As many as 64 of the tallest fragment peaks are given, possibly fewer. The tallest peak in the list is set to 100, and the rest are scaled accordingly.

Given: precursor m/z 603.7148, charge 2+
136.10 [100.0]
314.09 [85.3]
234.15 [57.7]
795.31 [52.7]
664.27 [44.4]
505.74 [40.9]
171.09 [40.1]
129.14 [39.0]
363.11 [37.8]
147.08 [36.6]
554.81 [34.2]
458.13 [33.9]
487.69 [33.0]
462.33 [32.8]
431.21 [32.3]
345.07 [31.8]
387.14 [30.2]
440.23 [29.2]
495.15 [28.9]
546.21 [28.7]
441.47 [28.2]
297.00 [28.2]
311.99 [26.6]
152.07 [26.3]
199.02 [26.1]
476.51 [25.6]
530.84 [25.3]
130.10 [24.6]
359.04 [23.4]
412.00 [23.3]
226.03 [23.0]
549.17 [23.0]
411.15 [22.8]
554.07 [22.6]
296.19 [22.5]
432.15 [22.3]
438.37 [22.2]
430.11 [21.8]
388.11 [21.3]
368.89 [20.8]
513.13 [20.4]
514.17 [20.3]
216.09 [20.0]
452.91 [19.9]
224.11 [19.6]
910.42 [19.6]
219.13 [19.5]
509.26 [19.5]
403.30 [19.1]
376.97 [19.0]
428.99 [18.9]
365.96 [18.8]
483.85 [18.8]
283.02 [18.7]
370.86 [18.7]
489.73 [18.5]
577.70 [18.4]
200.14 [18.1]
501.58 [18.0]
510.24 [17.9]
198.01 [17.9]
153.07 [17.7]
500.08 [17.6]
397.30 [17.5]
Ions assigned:
m/z 147.08: y1+ +K
m/z 234.15: y2+ +S
m/z 363.11: y3+ +E
m/z 462.33: y4+ +V
m/z 549.17: y5+ +S
m/z 664.27: y6+ +D
m/z 795.31: y7+ +M
m/z 910.42: y8+ +D
m/z 297.00: b2+ +S(ph)E
m/z 412.00: b3+ +D
m/z 129.14: y1-H2O+
m/z 216.09: y2-H2O+
m/z 199.02: b2-H3PO4+
m/z 314.09: b3-H3PO4+
m/z 554.81: prec-H3PO4++
Peptide: S(ph)EDMDSVESK (confidence 99%)
Mass error: -0.7 ppm; Bonds covered: 8 of 9; Protein match: Activating transcription factor 7-interacting protein 1 (Atf7ip, Q7TT18); Neutral mass: 1205.415 Da; Residues whose order the peaks leave open: S1-E2

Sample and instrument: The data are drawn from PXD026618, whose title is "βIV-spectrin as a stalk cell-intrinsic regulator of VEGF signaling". Derived from Mus musculus. Note that the instrument was Orbitrap Fusion Lumos. Low-resolution MS/MS; allow 0.5 m/z on fragment masses.